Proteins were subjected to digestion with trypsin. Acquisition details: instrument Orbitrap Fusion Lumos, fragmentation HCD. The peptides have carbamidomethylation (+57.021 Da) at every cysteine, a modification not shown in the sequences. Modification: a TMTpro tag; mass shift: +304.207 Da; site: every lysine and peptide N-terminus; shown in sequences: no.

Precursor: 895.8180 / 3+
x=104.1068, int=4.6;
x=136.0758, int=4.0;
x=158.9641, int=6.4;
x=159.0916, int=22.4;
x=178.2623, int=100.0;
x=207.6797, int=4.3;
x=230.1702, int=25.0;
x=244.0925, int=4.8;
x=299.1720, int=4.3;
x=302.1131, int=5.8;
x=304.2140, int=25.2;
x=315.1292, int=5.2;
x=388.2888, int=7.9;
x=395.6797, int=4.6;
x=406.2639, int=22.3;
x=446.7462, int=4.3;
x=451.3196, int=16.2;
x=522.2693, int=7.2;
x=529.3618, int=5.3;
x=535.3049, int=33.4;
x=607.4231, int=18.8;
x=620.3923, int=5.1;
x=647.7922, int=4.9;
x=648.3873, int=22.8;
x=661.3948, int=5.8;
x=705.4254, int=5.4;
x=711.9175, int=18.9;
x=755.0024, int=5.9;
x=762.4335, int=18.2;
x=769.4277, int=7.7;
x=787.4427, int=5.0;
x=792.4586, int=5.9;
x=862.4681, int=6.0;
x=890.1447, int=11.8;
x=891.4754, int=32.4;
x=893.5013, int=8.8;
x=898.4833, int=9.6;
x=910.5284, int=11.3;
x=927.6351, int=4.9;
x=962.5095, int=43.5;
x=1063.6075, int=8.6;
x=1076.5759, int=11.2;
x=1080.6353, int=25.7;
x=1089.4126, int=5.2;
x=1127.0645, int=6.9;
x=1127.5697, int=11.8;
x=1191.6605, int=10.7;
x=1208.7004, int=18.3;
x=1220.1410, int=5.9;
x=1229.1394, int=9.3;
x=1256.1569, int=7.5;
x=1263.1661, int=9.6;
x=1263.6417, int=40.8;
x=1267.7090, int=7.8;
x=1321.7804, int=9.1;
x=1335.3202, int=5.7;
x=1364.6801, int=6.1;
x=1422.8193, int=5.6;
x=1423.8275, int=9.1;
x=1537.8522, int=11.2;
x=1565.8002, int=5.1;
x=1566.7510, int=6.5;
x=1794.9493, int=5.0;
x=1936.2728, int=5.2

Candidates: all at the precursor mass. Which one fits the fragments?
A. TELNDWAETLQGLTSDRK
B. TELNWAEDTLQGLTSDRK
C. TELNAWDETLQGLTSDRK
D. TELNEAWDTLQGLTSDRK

Option D: TELNEAWDTLQGLTSDRK.

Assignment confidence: confident
Fragment assignments: y_1 (451.3196), y_2 (607.4231), y_2++ (304.2140), y_5 (910.5284), y_7 (1080.6353), y_8 (1208.7004), y_9 (1321.7804), y_9++ (661.3948), y_10 (1422.8193), y_10++ (711.9175), y_11 (1537.8522), y_11++ (769.4277), y_12++ (862.4681), y_13 (1794.9493), b_1 (406.2639), b_2 (535.3049), b_3 (648.3873), b_4 (762.4335), b_5 (891.4754), b_6 (962.5095), b_9 (1364.6801), y_3-NH3 (705.4254), y_4-NH3 (792.4586), y_5-NH3 (893.5013), y_7-NH3 (1063.6075), y_8-NH3 (1191.6605), a_3 (620.3923), precursor-NH3+++ (890.1447), int(NE) (244.0925), int(LQG) (299.1720), int(WD) (302.1131), int(NEA) (315.1292), immonium W (159.0916), y_10 13C (1423.8275)